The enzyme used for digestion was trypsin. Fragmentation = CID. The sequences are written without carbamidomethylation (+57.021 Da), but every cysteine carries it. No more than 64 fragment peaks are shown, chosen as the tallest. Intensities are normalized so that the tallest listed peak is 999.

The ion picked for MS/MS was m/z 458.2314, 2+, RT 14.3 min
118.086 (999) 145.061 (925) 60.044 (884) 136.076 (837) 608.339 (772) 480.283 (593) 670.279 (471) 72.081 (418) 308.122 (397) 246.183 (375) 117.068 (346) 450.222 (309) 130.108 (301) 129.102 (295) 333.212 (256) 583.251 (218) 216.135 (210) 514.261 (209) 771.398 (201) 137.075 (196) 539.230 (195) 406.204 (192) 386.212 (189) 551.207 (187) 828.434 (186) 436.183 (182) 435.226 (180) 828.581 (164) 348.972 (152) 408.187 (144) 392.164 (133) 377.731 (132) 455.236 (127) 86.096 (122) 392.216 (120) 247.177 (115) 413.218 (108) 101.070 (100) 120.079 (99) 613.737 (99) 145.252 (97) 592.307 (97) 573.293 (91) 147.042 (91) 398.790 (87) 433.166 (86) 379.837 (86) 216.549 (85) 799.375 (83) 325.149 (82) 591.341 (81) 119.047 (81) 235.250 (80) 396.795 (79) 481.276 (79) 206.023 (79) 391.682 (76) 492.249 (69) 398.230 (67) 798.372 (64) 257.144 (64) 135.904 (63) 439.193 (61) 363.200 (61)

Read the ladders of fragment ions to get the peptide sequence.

Precursor at m/z 458.2314 and 2+, hence neutral mass 914.448 Da.

y series (read from the C-terminus; start 19.018, water plus a proton):
y1 118.086: +99.068 = V
y2 246.183: +128.097 = K
y3 333.212: +87.029 = S
y4 480.283: +147.071 = F
y5 608.339: +128.056 = Q
y6 771.398: +163.059 = Y
y7 828.434: +57.036 = G
From the last y ion up to MH+: 87.02 = S

b series read N-terminus first; origin at a proton (1.007):
b2 145.061: +144.054 = possibly G + S (order not shown)
b3 308.122: +163.061 = Y
b4 436.183: +128.061 = Q
b5 583.251: +147.068 = F
b6 670.279: +87.028 = S
b7 798.372: +128.093 = K
From the last b ion up to MH+ less water: 99.07 = V

The peptide in the match is SGYQFSKV, at 914.450 Da by calculation.

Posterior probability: 0.99
Assignments: 118.086 (y1); 145.061 (b2); 60.044 (a1); 136.076 (immonium Y); 608.339 (y5); 480.283 (y4); 670.279 (b6); 72.081 (immonium V); 308.122 (b3); 246.183 (y2); 117.068 (a2); 333.212 (y3); 583.251 (b5); 216.135 (internal SK); 771.398 (y6); 406.204 (y7-17^2); 386.212 (y6^2); 828.434 (y7); 436.183 (b4); 408.187 (a4); 101.070 (immonium Q); 120.079 (immonium F); 798.372 (b7); 439.193 (internal YQF); 363.200 (internal FSK)